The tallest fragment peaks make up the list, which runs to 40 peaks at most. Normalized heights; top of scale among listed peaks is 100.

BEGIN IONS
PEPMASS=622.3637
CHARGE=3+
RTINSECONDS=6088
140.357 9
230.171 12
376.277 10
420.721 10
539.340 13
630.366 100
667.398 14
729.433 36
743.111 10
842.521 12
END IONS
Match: [+229.1629]-AITDVLQDLQYK[+229.1629]
Assignment confidence: confident, 99%
Other contenders: n/a
Mods: a TMT 6/10/11-plex tag on the N-terminus and a TMT 6/10/11-plex tag on K12 | Chemical formula: C79[13C]8H143N17[15N]2O25 | Calculated mass: 1864.0712 Da | Error: -1.0 ppm | Share of listed intensity explained: 87% | Bonds covered: 6 of 11 | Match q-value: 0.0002 | Taxon: Danio rerio | Stretches of unproven order: A1-D4, Q7-L9
Peak labels: 376.277 -> y1, 539.340 -> y2, 667.398 -> y3, 630.366 -> b4, 729.433 -> b5, 842.521 -> b6, 230.171 -> tag ion

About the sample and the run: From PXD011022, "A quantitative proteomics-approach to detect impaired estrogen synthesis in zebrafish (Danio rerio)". Derived from Danio rerio. Zebrafish were exposed for 21 days to the aromatase inhibitor fadrozole at 0, 0.1, 1 and 10 µg/L in a fish short-term reproduction assay to link aromatase inhibition with reproductive effects. Liver and gonad proteomes of each sex were quantified by TMT-6plex, with the dose groups and replicates pooled into one multiplexed run per tissue. Experimental condition: material: testis; time: 21 days exposure. Digestion of the proteins employed trypsin. Which instrument? Q Exactive.